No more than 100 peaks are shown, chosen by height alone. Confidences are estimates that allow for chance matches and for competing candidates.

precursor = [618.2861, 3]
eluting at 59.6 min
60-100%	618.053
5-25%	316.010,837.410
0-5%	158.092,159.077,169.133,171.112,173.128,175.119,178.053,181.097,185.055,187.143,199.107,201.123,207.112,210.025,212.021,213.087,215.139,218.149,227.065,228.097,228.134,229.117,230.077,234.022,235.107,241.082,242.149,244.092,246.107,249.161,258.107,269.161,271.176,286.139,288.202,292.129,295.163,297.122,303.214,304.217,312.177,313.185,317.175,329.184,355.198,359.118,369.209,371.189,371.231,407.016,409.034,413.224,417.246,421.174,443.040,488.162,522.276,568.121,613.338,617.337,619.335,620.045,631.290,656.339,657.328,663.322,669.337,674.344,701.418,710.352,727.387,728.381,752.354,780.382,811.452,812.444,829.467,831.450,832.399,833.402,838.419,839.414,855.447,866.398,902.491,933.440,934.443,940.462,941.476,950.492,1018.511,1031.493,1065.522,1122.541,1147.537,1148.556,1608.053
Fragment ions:
175.119,y1
312.177,y2
413.224,y3
613.338,y5
727.387,y6
855.447,y7
1018.511,y8
1147.537,y9
235.107,b2
158.092,y1-NH3
710.352,y6-NH3
207.112,a2
359.118,int(DDQ)
421.174,int(QEY)
488.162,int(DDQE)
Candidate peptides: {"FSIDDQEYQNSLTHR": "high, 99%"}
Mods: none; Chemical formula: C79H117N23O29; Precursor error: -1.2 ppm; Explained intensity: 11%; Neutral mass: 1851.836 Da

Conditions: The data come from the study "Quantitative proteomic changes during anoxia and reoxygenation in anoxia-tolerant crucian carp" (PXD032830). Proteins were digested with trypsin. Instrument of acquisition: Q Exactive.